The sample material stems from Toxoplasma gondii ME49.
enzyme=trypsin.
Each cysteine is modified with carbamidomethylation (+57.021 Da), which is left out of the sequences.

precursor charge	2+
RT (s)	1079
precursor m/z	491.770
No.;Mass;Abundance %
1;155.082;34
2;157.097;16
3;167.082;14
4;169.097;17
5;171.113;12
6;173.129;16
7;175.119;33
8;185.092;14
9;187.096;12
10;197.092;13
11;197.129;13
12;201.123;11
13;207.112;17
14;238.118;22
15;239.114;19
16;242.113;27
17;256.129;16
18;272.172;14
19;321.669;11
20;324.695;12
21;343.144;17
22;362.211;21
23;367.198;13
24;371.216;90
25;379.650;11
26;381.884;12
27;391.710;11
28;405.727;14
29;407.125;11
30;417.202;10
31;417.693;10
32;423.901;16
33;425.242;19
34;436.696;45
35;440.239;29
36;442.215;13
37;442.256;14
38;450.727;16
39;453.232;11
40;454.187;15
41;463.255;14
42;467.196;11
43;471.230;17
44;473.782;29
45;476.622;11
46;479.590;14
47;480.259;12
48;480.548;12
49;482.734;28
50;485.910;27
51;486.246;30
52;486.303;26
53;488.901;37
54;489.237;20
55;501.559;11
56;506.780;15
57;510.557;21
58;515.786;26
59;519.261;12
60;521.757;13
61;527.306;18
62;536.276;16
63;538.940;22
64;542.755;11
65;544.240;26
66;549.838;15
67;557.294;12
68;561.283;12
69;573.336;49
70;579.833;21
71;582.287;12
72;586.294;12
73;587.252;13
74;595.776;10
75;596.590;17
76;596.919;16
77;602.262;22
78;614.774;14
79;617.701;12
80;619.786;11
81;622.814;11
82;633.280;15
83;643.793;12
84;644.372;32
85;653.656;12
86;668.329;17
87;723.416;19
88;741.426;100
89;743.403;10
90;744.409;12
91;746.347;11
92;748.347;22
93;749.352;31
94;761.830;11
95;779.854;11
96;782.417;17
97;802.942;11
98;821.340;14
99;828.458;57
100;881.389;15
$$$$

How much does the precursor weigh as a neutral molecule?
(m/z − 1.00728) × 2 = 981.525 Da.

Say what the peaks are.
mz,ion
175.119,y1
486.303,y4
573.336,y5
644.372,y6
741.426,y7
371.216,y7^2
828.458,y8
463.255,y9^2
155.082,b2
242.113,b3
723.416,y7-18
362.211,y7-18^2
405.727,y8-18^2
238.118,internal SPA-18
256.129,internal SPA

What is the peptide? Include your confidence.
GPSPASPTLR
Chance of being right: 99%
Close rivals: nothing close

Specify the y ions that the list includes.
y1, y4, y5, y6, y7, y8 and y9.